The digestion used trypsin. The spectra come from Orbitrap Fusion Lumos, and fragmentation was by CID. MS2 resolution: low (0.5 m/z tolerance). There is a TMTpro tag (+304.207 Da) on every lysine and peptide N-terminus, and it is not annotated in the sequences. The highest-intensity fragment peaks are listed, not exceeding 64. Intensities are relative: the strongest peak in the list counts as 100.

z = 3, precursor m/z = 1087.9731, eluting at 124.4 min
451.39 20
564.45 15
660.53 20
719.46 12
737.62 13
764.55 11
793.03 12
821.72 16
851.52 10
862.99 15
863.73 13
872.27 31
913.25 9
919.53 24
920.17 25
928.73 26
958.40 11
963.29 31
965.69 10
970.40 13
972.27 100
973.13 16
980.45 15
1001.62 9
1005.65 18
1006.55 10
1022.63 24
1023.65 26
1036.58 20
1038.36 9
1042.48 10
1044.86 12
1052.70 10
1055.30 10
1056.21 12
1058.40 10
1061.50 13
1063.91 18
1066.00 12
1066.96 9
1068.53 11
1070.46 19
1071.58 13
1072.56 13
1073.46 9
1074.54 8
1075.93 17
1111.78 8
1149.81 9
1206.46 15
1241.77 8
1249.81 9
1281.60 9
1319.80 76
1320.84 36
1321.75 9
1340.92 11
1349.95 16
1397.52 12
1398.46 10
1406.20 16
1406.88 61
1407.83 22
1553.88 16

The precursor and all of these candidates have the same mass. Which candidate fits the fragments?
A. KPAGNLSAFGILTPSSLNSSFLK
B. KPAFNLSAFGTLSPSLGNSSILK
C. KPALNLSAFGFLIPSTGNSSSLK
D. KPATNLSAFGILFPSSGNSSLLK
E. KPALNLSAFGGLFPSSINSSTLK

B fits best. b and y ions that find a matching peak: 7 for A, 23 for B, 8 for C, 17 for D and 10 for E.

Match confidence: 0.99
Assignments: 451.39: y1, 564.45: y2, 660.53: y3-NH3 or y10++, 719.46: b8++, 737.62: b1, 764.55: y4, 793.03: b9++, 821.72: b10++, 851.52: y5, 872.27: b11++, 913.25: y15++, 928.73: b12++, 963.29: b13-H2O++, 965.69: y6, 972.27: b13++, 1005.65: y7-NH3, 1006.55: y7-NH3 13C, 1022.63: y7, 1052.70: b4, 1055.30: b15-H2O++, 1111.78: b16-H2O++, 1206.46: b18++, 1249.81: b19++, 1319.80: y10, 1320.84: y10 13C, 1340.92: b21-H2O++, 1349.95: b21++ or b7-NH3, 1397.52: b22-H2O++, 1406.88: y11, 1407.83: y11 13C